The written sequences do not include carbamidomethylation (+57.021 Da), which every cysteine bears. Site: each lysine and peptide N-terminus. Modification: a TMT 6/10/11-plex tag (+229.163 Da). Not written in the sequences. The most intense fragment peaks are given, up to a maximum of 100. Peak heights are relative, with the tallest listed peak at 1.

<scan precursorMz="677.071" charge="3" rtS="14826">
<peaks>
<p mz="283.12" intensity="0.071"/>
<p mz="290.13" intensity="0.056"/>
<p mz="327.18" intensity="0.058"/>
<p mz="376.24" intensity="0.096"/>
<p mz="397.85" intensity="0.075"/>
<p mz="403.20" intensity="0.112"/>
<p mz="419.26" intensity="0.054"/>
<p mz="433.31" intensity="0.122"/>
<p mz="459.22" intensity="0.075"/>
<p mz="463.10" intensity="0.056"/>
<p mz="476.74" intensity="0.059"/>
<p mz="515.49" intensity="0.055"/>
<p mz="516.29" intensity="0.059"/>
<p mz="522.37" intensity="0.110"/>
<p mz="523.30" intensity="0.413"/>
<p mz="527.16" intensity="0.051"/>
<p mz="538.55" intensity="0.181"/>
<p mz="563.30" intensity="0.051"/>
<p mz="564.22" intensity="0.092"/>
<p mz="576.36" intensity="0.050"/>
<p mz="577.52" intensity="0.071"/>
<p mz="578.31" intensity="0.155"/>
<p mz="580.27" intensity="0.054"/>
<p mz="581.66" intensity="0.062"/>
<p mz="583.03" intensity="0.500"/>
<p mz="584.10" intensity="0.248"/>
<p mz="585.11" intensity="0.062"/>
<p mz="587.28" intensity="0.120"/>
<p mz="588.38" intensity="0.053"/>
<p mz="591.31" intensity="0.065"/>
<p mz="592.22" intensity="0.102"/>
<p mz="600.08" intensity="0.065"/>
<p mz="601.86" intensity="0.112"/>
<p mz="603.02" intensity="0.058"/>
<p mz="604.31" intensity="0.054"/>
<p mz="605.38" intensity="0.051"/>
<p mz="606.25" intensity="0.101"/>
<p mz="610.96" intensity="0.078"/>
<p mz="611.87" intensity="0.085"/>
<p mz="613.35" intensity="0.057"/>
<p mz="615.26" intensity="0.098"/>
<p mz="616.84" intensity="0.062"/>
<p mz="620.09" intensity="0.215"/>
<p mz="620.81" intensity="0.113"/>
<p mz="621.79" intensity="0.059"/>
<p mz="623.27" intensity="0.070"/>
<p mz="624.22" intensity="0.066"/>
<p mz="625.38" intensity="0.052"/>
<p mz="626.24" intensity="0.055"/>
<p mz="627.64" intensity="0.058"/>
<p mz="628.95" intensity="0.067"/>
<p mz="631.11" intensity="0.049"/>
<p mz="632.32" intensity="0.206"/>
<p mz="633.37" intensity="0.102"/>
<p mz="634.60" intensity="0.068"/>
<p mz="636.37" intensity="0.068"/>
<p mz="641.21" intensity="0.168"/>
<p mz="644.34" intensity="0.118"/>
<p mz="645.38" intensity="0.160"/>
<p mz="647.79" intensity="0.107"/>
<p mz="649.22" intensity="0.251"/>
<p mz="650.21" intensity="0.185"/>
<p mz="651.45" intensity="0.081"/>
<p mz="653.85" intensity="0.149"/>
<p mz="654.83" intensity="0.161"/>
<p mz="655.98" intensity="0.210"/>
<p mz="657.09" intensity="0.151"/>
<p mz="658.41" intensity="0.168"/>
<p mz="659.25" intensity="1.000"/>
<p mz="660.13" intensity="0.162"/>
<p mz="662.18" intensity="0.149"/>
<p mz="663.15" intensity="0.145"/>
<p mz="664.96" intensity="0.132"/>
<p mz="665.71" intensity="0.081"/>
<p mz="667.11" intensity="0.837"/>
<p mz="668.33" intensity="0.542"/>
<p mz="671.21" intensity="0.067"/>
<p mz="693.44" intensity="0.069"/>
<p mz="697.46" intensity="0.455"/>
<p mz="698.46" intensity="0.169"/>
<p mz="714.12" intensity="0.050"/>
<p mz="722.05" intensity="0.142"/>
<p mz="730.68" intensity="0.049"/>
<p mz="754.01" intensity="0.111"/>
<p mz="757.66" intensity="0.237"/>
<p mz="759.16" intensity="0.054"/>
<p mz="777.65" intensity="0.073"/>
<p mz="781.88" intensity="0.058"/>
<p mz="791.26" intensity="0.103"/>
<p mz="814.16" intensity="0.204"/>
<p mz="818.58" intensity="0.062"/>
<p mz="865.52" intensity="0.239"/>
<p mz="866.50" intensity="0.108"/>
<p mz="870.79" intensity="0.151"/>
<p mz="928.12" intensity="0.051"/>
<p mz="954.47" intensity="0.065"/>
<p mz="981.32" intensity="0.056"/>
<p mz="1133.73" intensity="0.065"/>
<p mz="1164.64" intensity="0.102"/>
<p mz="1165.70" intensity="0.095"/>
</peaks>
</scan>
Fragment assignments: y(2) 290.13; y(3) 403.20; y(4) 516.29; b(9)²⁺ 538.55; y(10)²⁺ 583.03; y(5) 587.28; y(5) iso1 588.38; b(10)²⁺ 620.09; y(6) 644.34; y(12)²⁺ 667.11; b(5) 697.46; b(5) iso1 698.46; b(12)²⁺ 722.05; b(13)²⁺ 757.66; y(7) 791.26; b(14)²⁺ 814.16; b(7) 865.52; b(7) iso1 866.50; b(15)²⁺ 870.79; y(8) 954.47; y(10) 1164.64; y(10) iso1 1165.70
Peptide candidates:
#1 ILAGIPAPIYFGALIDR (prob. 0.99)
Calculated monoisotopic mass: 2028.1975 Da; Share of listed intensity explained: 33%; Cleavages seen: 9 of 16; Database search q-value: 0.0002; Protein's organism: Rattus norvegicus; Order not fixed by the main ion series: I1-I5, P6-A7, P8-I9, D16-R17

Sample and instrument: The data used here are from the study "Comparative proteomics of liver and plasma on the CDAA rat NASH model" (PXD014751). The sample under study is from Rattus norvegicus. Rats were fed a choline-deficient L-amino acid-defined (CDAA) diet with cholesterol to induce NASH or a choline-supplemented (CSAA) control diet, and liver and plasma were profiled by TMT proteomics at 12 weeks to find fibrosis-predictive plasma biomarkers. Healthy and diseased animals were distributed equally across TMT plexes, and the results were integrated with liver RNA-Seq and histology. Experimental condition: strain: Han Wistar (RjHan:WI); time: 12 weeks on diet; diet: CDAA and CSAA animals mixed in one TMT plex. Proteins were subjected to digestion with trypsin. Spectra from Orbitrap Fusion Lumos, fragmentation method CID. Fragment tolerance: 0.5 m/z.